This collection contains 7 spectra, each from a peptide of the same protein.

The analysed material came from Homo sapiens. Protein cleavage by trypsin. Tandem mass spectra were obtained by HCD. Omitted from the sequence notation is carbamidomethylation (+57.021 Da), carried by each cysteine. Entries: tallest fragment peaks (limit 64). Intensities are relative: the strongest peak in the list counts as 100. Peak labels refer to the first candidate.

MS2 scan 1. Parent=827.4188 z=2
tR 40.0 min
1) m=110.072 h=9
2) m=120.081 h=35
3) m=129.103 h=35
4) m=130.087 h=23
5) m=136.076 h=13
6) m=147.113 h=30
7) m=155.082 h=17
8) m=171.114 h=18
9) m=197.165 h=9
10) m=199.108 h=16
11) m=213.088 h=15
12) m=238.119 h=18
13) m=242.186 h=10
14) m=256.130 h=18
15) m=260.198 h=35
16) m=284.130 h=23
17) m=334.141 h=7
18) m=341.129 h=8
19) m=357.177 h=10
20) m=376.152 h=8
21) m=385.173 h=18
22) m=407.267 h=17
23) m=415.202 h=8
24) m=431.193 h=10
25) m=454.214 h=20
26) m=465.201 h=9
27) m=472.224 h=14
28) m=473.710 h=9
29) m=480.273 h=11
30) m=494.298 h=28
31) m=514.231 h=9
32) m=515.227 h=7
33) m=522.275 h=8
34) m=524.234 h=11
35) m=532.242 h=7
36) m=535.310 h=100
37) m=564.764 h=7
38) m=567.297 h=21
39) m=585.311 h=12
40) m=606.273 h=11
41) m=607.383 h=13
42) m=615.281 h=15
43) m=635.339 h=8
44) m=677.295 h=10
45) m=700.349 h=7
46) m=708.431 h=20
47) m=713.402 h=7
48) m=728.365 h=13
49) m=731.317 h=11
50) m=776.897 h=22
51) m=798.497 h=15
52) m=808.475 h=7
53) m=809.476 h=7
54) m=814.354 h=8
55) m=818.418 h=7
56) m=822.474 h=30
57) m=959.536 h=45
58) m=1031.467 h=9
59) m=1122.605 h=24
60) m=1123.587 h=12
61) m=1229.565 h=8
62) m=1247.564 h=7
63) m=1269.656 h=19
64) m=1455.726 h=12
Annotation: imm(H) (110.07), imm(F) (120.08), y1-H2O (129.10), y1-NH3 (130.09), imm(Y) (136.08), y1 (147.11), internal PG (155.08), a2 (171.11), b2 (199.11), b3-H2O (238.12), y2-H2O (242.19), b3 (256.13), y2 (260.20), internal GEF (334.14), a4 (357.18), b4 (385.17), y3 (407.27), internal PGEF (431.19), b8 2+ (473.71), y8 2+ (480.27), y4 (494.30), b5-H2O (514.23), b9-H2O 2+ (515.23), b9 2+ (524.23), b5 (532.24), y5 (607.38), b11-H2O 2+ (615.28), y10 2+ (635.34), b6-H2O (677.30), y6 (708.43), y12 2+ (728.37), internal PGEFYH (731.32), y13 2+ (776.90), b7-H2O (814.35), p-H2O 2+ (818.42), y7 (822.47), y8 (959.54), y9 (1122.61), b11-H2O (1229.57), b11 (1247.56), y10 (1269.66), y12 (1455.73)
Leading candidate: TPGEFYHNTLSFLK
Estimated confidence: very strong, 99%

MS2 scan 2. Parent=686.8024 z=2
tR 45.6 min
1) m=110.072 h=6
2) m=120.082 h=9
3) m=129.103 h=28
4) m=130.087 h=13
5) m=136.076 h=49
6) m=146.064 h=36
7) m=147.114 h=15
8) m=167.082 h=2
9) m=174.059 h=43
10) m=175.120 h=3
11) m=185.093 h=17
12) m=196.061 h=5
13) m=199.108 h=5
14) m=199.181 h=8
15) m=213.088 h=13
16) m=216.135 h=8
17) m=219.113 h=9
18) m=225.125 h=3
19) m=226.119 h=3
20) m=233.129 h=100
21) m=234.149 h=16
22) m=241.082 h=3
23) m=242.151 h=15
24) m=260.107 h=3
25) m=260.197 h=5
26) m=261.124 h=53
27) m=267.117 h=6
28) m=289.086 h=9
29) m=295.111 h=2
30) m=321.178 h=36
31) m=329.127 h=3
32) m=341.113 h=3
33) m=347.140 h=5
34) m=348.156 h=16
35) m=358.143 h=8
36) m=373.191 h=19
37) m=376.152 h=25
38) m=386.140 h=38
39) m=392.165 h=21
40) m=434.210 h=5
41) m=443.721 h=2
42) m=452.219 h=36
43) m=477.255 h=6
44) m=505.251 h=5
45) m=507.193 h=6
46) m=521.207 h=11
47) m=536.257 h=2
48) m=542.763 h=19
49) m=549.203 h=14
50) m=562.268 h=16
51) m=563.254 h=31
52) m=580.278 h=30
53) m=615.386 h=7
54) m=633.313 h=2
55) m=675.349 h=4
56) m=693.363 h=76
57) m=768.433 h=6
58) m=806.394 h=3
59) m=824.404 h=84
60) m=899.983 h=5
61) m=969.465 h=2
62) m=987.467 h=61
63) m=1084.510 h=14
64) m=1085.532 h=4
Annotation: y1-H2O (129.10), y1-NH3 (130.09), imm(Y) (136.08), a1 (146.06), y1 (147.11), b1 (174.06), internal DP-CO (185.09), internal DP (213.09), y2-H2O (216.14), internal PY-CO (233.13), y2 (234.15), internal IQ (242.15), internal QM (260.11), internal PY (261.12), internal YM-CO (267.12), b2 (289.09), internal YM (295.11), y3 (321.18), internal QMS-H2O (329.13), internal QMS (347.14), a3 (358.14), internal MIQ (373.19), internal DPY (376.15), b3 (386.14), internal PYM (392.17), y4-H2O (434.21), y4 (452.22), internal PYMI (505.25), internal DPYM (507.19), a4 (521.21), internal YMIQ (536.26), y9 2+ (542.76), b4 (549.20), y5-H2O (562.27), y5-NH3 (563.25), y5 (580.28), internal PYMIQ (633.31), y6-H2O (675.35), y6 (693.36), y7-H2O (806.39), y7 (824.40), y8-H2O (969.47), y8 (987.47)
Leading candidate: [+42.0106]-MDPYMIQMSSK
Estimated confidence: very strong, 99%

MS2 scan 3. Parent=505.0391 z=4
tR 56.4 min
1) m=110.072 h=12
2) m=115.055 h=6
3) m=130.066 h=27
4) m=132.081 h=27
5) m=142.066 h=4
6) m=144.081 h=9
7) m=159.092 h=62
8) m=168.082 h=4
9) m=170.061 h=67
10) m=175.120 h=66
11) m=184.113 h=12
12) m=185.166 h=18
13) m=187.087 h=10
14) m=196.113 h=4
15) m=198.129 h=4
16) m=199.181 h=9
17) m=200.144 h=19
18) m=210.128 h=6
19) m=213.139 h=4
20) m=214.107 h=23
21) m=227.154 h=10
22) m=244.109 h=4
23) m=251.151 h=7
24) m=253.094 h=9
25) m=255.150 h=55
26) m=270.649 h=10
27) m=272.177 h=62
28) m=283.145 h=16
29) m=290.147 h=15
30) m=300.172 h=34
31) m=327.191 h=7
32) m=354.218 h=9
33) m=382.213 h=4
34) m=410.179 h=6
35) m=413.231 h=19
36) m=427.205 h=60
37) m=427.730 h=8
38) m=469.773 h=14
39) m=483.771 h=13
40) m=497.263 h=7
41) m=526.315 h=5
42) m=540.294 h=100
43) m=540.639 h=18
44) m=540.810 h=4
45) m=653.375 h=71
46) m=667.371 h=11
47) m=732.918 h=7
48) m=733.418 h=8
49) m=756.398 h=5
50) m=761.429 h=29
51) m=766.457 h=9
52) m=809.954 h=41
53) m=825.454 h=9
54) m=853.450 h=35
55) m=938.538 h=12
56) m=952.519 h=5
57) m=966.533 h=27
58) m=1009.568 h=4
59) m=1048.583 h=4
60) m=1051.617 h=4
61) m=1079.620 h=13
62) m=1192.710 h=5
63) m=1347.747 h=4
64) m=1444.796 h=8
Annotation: imm(H) (110.07), imm(W) (159.09), y1 (175.12), y3 2+ (214.11), internal GW (244.11), internal IH (251.15), internal HD (253.09), y4 2+ (270.65), a2 (272.18), y2 (290.15), b2 (300.17), y5 2+ (327.19), y3-NH3 (410.18), y3 (427.21), internal PGWR (497.26), y4 (540.29), y5 (653.38), internal PGWRLG (667.37), y11 2+ (732.92), y11 2+ isotope (733.42), y12 2+ (761.43), y6 (766.46), y13 2+ (809.95), y8 (1009.57), b9-NH3 (1048.58), b11-NH3 (1347.75)
Leading candidate: WLVPGWRLGWILIHDR
Estimated confidence: very strong, 99%

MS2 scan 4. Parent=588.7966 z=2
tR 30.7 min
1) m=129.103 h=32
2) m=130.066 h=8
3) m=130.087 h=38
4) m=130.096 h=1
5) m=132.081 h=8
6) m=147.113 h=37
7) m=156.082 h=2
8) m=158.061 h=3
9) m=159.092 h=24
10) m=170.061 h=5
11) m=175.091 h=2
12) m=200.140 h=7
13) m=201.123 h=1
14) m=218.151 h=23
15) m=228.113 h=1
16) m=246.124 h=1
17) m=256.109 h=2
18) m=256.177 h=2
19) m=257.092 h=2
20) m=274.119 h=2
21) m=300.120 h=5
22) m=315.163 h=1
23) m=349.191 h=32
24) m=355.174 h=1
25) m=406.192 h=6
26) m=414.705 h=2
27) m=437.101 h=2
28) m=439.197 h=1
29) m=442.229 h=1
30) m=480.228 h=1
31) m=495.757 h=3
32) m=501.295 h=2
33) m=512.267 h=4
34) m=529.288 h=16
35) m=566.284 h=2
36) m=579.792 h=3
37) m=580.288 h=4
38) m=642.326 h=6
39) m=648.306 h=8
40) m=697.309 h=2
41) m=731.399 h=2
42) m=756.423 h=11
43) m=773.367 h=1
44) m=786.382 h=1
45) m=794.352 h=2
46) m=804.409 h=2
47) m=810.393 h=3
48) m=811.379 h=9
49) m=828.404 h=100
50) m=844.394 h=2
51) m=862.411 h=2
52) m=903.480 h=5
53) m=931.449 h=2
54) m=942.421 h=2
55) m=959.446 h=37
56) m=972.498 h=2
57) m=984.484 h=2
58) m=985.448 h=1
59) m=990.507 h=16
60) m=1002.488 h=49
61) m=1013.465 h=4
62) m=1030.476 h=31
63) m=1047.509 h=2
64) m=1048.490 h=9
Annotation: y1-H2O (129.10), y1-NH3 (130.09), y1 (147.11), imm(W) (159.09), y2-H2O (200.14), y2-NH3 (201.12), y2 (218.15), a2 (246.12), b2-H2O (256.11), internal VR (256.18), b2 (274.12), internal PSD (300.12), y3 (349.19), b3-H2O (355.17), b7-NH3 2+ (406.19), b7 2+ (414.71), b8 2+ (480.23), y9 2+ (495.76), a4 (501.30), b4-NH3 (512.27), b4 (529.29), p-H2O 2+ (579.79), p-NH3 2+ (580.29), y6 (648.31), y7 (804.41), b7-H2O (810.39), b7-NH3 (811.38), b7 (828.40), y8 (903.48), a8 (931.45), b8-NH3 (942.42), b8 (959.45), y9-H2O (972.50), y9 (990.51), a9 (1002.49), b9-NH3 (1013.47), b9 (1030.48)
Leading candidate: WSVRPSDMAK
Estimated confidence: very strong, 99%

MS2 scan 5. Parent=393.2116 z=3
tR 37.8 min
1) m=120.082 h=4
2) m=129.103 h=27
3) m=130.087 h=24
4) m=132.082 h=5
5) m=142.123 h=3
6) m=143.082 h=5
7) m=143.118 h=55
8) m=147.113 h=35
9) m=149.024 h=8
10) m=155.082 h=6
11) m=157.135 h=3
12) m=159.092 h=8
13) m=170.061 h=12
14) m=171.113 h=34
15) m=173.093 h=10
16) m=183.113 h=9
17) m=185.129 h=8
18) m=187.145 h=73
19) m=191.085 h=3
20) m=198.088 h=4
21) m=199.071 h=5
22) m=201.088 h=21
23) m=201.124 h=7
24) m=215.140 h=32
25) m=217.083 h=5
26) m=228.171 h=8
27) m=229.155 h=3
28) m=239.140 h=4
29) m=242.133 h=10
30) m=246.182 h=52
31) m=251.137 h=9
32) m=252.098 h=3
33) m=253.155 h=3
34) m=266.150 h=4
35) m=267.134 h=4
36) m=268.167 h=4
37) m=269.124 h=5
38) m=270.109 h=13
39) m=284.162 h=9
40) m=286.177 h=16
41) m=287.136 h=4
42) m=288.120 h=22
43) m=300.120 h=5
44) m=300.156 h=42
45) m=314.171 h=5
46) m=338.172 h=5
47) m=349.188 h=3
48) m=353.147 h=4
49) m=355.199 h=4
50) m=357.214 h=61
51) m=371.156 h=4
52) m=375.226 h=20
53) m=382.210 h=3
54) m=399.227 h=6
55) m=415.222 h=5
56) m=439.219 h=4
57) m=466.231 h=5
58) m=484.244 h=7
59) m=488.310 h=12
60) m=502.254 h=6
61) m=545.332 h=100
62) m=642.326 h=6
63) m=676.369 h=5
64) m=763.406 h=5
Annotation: y1-H2O (129.10), y1-NH3 (130.09), internal GI-CO (143.12), y1 (147.11), internal LA-CO (157.14), internal GI (171.11), internal AE-CO (173.09), internal LA (185.13), a2 (187.15), internal ES-H2O (199.07), internal AE (201.09), b2 (215.14), internal ES (217.08), y2-H2O (228.17), y2-NH3 (229.16), y2 (246.18), b3-H2O (268.17), internal AES-H2O (270.11), b3 (286.18), internal AES (288.12), internal GIE (300.16), internal LAE (314.17), y3-H2O (357.21), y3 (375.23), y7 2+ (382.21), internal GIEV (399.23), b4 (415.22), b5-H2O (484.24), y4 (488.31), b5 (502.25), y5 (545.33), y6 (676.37), y7 (763.41)
Leading candidate: TLAESMGIEVK
Estimated confidence: very strong, 99%

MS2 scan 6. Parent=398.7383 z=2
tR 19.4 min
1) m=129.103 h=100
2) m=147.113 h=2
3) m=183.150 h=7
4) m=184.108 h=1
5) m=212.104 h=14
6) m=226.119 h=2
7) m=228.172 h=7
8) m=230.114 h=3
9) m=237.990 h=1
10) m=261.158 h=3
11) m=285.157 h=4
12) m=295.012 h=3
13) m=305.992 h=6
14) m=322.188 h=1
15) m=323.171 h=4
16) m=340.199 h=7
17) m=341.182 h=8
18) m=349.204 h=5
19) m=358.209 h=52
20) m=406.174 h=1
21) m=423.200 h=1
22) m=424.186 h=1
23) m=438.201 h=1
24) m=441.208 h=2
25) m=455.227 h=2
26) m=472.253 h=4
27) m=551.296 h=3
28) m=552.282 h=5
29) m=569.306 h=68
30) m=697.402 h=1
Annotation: y1-H2O (129.10), y1 (147.11), internal PN-CO (184.11), internal PN (212.10), b2 (228.17), y2 (261.16), y5 2+ (285.16), y3-H2O (340.20), y3-NH3 (341.18), y6 2+ (349.20), y3 (358.21), internal PNPN (423.20), y4-NH3 (455.23), y4 (472.25), y5-NH3 (552.28), y5 (569.31), y6 (697.40)
Leading candidate: VKPNPNK
Estimated confidence: very strong, 99%

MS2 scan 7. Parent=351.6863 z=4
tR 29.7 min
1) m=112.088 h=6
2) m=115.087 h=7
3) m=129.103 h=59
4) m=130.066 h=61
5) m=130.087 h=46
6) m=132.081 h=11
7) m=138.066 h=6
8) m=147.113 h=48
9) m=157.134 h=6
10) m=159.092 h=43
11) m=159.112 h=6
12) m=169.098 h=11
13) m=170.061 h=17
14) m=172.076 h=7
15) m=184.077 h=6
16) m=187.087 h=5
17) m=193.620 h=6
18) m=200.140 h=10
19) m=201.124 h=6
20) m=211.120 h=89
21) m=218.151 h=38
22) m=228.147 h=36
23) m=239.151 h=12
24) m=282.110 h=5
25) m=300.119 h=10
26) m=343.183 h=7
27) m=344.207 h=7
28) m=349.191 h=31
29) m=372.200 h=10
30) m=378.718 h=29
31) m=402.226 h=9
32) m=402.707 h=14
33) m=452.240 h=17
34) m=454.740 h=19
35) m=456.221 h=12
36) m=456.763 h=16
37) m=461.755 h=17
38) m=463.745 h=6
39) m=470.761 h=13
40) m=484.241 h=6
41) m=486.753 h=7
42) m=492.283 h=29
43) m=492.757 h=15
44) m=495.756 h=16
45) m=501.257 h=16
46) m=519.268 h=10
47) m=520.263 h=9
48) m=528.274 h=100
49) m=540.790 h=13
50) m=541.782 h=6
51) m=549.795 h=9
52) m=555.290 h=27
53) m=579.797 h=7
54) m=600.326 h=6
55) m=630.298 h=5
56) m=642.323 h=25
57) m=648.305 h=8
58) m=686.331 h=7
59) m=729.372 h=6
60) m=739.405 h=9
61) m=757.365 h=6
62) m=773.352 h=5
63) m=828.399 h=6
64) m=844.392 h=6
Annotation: imm(R-NH3) (112.09), y1-H2O (129.10), y1-NH3 (130.09), y1 (147.11), imm(W) (159.09), y2-H2O (200.14), y2-NH3 (201.12), b2-NH3 (211.12), y2 (218.15), b2 (228.15), internal PSD-H2O (282.11), internal PSD (300.12), y3 (349.19), b6 2+ (378.72), y7 2+ (402.71), y8 2+ (452.24), internal RPSD (456.22), b8-H2O 2+ (461.76), b8 2+ (470.76), y9-H2O 2+ (486.75), y9 2+ (495.76), b4 (501.26), b9-H2O 2+ (519.27), b9 2+ (528.27), y10-H2O 2+ (579.80), b5 (600.33), y6-H2O (630.30), y6 (648.31), b6-NH3 (739.41)
Leading candidate: ARWSVRPSDMAK
Estimated confidence: very strong, 99%

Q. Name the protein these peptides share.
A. Tyrosine aminotransferase (TAT, P17735).

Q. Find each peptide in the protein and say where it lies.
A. MDPYMIQMSSK (1-11), ARWSVRPSDMAK (39-50), WSVRPSDMAK (41-50), VKPNPNK (65-71), TLAESMGIEVK (174-184), WLVPGWRLGWILIHDR (282-297), TPGEFYHNTLSFLK (334-347).

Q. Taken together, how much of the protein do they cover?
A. The coverage comes to 71 of 454 residues, or 16%.